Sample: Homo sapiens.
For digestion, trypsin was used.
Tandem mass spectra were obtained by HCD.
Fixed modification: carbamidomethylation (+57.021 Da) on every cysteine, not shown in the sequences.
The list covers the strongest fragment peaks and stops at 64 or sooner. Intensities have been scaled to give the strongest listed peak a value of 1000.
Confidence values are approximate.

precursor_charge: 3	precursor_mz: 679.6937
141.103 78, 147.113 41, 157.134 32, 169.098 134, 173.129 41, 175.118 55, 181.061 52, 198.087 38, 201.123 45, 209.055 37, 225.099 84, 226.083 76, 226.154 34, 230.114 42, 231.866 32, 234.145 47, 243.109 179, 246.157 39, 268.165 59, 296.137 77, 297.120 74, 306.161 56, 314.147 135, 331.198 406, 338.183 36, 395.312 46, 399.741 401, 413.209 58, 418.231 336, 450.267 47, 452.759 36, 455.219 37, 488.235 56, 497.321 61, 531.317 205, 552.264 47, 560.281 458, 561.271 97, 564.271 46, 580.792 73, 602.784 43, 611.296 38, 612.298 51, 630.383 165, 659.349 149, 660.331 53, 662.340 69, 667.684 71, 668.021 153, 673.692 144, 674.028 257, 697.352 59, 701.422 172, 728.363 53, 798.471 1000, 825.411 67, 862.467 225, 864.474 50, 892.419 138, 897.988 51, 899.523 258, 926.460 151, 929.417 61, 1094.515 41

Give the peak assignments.
y_8+ (798.471) | y_3+ (331.198) | y_8++ (399.741) | y_4+ (418.231) | y_9+ (899.523) | precursor-H2O+++ 13C (674.028) | y_17++ (862.467) | y_5+ (531.317) | b_2+ (243.109) | y_7+ (701.422) | y_6+ (630.383) | precursor-H2O+++ (673.692) | b_9-NH3+ (892.419) | b_3+ (314.147) | internal-AP (169.098) | b_11-NH3++ (561.271) | b_2-H2O+ (225.099) | internal-AP-CO (141.103) | b_3-H2O+ (296.137) | b_2-NH3+ (226.083) | b_3-NH3+ (297.120) | internal-PAV (268.165) | y_18++ (897.988) | y_9++ (450.267) | y_2+ (234.145) | internal-LS (201.123) | internal-TQ (230.114) | y_1+ (147.113) | internal-LS-CO (173.129) | b_12-H2O++ (611.296) | b_7-H2O++ (338.183) | internal-PK (226.154)

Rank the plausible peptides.
1) QNAPPKGTDTQTPAVLSPSK | 0.99

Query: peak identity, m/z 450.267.
The ion y_9++ accounts for m/z 450.267: the last 9 residues (TPAVLSPSK), charge 2+.

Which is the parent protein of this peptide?
28S rRNA (cytosine(4447)-C(5))-methyltransferase (NOP2, P46087), residues 716 to 735.

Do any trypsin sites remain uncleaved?
It contains 1, located after K6.